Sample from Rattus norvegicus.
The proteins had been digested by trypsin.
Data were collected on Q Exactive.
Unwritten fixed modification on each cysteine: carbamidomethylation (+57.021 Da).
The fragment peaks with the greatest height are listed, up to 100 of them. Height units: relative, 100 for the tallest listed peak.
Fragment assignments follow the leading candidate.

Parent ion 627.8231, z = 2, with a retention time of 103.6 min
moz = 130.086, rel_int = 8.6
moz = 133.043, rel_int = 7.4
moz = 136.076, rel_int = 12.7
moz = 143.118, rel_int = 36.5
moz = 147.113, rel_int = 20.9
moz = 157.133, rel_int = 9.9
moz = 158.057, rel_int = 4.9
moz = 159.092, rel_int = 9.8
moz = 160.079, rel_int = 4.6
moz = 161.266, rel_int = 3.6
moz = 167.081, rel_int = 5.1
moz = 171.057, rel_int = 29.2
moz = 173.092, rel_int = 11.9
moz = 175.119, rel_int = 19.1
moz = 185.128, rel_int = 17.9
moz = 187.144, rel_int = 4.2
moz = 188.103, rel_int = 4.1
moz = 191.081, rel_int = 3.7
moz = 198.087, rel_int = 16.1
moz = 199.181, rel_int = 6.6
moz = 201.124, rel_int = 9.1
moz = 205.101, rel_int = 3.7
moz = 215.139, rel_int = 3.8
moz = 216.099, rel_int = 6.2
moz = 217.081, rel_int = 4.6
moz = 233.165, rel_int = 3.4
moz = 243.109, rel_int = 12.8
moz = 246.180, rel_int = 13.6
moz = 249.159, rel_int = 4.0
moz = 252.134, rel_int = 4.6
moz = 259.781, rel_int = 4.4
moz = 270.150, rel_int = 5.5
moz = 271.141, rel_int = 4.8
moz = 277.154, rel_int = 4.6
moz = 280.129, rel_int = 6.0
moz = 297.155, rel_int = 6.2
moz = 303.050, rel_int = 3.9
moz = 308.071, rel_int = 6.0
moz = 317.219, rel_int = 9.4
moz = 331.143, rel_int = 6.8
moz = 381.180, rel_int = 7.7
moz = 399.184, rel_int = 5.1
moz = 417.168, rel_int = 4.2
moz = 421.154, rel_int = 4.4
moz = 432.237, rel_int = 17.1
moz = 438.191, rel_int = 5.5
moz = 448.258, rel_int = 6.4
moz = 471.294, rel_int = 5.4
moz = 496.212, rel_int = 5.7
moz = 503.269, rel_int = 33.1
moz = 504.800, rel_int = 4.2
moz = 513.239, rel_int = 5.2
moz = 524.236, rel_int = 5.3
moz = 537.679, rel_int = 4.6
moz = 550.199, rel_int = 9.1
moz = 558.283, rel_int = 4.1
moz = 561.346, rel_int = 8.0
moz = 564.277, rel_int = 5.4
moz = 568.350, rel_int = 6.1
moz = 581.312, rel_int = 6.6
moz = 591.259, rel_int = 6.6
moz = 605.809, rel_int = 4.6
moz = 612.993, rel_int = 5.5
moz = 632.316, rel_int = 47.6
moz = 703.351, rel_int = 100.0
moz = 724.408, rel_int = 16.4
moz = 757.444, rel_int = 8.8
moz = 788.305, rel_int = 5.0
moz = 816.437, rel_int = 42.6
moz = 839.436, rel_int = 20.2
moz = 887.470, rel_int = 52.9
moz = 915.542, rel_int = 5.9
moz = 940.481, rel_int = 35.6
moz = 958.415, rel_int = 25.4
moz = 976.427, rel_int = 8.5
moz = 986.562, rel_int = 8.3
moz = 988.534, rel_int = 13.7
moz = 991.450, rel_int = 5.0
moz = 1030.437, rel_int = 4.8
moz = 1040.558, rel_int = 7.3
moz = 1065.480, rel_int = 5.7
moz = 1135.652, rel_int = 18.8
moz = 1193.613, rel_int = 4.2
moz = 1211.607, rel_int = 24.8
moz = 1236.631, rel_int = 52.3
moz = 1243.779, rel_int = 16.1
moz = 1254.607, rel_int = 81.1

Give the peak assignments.
130.086 = y(1)-NH3, 136.076 = immonium Y, 147.113 = y(1), 188.103 = a(2), 198.087 = b(2)-H2O, 216.099 = b(2), 246.180 = y(2), 297.155 = b(3)-H2O, 317.219 = y(3), 399.184 = b(4)-NH3, 448.258 = y(4), 561.346 = y(5), 724.408 = y(6), 839.436 = y(7), 940.481 = y(8), 991.450 = b(9)-H2O

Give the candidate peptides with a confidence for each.
1) QSVTDYLMAVK | 0.99
Probably co-isolated: AVCM[Oxidation]LSNTTAIAEAWAR (3+, m/z 627.64): 175.119 = y(1), 331.143 = b(3), 432.237 = y(3), 632.316 = y(5), 703.351 = y(6), 816.437 = y(7), 887.470 = y(8)